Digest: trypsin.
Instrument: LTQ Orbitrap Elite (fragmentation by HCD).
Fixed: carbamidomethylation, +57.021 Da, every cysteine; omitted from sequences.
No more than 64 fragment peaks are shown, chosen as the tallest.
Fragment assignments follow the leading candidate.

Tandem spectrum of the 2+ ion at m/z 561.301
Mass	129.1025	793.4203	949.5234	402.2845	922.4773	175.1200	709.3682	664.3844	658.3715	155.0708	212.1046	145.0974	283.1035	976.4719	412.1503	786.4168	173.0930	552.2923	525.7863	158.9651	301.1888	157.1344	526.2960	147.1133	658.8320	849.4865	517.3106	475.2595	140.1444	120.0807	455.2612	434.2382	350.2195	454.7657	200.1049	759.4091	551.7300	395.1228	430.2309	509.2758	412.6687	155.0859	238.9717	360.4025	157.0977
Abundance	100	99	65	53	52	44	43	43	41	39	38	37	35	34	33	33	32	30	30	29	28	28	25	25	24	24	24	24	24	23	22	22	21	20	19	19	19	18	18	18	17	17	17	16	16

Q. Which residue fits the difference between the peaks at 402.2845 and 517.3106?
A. The distance between the peaks is 115.0261, which fits the residue mass of aspartate (D), 115.0269.

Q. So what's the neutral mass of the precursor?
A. With 1.00728 as the proton mass, (m/z − 1.00728) × 2 = 1120.587 Da.

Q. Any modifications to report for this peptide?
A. No, nothing to report.

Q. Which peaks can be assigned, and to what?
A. 147.1133 y1 +K; 402.2845 y3 +VR; 517.3106 y4 +D; 664.3844 y5 +F; 793.4203 y6 +E; 949.5234 y8 +GV; 475.2595 y8^2+; 525.7863 y9^2+ +T; 173.0930 b2 +AT; 129.1025 y1-H2O; 212.1046 b3-H2O; 145.0974 a2; 552.2923 p-H2O^2+; 120.0807 imm F

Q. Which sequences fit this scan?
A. ATGVEFDVRK
Estimated confidence: very high, 99%
Other contenders: none in contention

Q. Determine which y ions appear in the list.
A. y1, y3, y4, y5, y6, y8 and y9.

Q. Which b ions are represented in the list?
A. b2.

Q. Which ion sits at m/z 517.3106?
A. m/z 517.3106 is assigned as y4, that is, the last 4 residues (DVRK), charge 1+.

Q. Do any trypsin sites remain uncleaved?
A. Cleavage was missed after R9, for a total of 1.